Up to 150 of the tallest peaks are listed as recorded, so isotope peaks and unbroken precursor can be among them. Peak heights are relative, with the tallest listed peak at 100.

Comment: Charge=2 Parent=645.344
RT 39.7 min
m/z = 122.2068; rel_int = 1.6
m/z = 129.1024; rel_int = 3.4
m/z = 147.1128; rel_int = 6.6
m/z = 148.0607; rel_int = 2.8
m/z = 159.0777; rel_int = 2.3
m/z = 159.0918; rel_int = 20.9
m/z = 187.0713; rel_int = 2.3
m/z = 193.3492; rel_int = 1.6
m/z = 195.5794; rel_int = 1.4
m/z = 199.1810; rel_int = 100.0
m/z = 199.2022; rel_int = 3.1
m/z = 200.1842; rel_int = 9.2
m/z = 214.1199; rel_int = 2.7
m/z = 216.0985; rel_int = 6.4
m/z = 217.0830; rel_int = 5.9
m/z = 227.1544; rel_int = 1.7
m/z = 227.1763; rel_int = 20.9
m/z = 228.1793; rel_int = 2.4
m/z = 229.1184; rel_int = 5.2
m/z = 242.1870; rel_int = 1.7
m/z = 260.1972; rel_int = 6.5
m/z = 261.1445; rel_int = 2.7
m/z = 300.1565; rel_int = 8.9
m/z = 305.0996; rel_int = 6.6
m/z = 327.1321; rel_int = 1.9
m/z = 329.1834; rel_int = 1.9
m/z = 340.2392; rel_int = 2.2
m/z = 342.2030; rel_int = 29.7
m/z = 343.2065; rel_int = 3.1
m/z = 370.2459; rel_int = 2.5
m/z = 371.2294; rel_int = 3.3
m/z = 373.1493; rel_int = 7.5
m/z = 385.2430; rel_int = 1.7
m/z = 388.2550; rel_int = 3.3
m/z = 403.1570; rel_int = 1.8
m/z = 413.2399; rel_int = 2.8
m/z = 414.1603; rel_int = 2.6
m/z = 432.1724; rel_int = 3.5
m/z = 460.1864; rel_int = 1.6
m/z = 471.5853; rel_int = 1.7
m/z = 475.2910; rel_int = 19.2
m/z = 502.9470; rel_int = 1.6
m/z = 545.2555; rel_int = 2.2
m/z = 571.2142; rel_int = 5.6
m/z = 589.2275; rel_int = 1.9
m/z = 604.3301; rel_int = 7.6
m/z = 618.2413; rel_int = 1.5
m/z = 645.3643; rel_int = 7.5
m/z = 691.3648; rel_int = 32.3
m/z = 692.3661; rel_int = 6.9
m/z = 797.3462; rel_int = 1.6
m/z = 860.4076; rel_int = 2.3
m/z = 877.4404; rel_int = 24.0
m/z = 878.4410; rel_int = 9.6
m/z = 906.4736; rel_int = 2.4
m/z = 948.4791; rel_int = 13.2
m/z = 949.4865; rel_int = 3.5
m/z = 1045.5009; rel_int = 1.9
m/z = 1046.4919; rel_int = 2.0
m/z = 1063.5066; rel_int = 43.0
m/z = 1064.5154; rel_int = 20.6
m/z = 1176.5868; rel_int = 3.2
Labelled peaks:
- y1-H2O, 129.1024
- y1, 147.1128
- internal DA-CO, 159.0777
- immonium W, 159.0918
- internal DA, 187.0713
- a2, 199.1810
- a2 isotope, 200.1842
- internal SQ, 216.0985
- internal SE, 217.0830
- b2, 227.1763
- b2 isotope, 228.1793
- internal ID, 229.1184
- y2-H2O, 242.1870
- y2, 260.1972
- internal IDA, 300.1565
- internal SQL, 329.1834
- b3, 342.2030
- b3 isotope, 343.2065
- y3-H2O, 370.2459
- y3-NH3, 371.2294
- internal DAW, 373.1493
- a4, 385.2430
- y3, 388.2550
- b4, 413.2399
- internal SESQ, 432.1724
- internal DAWS, 460.1864
- y4, 475.2910
- y5, 604.3301
- y6, 691.3648
- y6 isotope, 692.3661
- y7-NH3, 860.4076
- y7, 877.4404
- y7 isotope, 878.4410
- y8, 948.4791
- y8 isotope, 949.4865
- y9-H2O, 1045.5009
- y9, 1063.5066
- y9 isotope, 1064.5154
- y10, 1176.5868
Interpretation: LIDAWSESQLK 0.99
PTMs: none; Formula: C58H92N14O19; Theoretical neutral mass: 1288.6663 Da; Share of listed intensity explained: 88%; Cleavages seen: 10 of 10; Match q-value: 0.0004; Source protein: MSC1 protein (SMACR_07332, A0A8S8ZCX6); Location: 249-259; Organism: Sordaria macrospora; Residues whose order the peaks leave open: none

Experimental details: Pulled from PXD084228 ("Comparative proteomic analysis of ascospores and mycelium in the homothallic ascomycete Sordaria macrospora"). The sample was prepared from Sordaria macrospora. Experimental condition: genotype: wild type; medium: SWG medium. Proteins were proteolysed with trypsin. MS2 spectra: HCD, acquired on Q Exactive HF.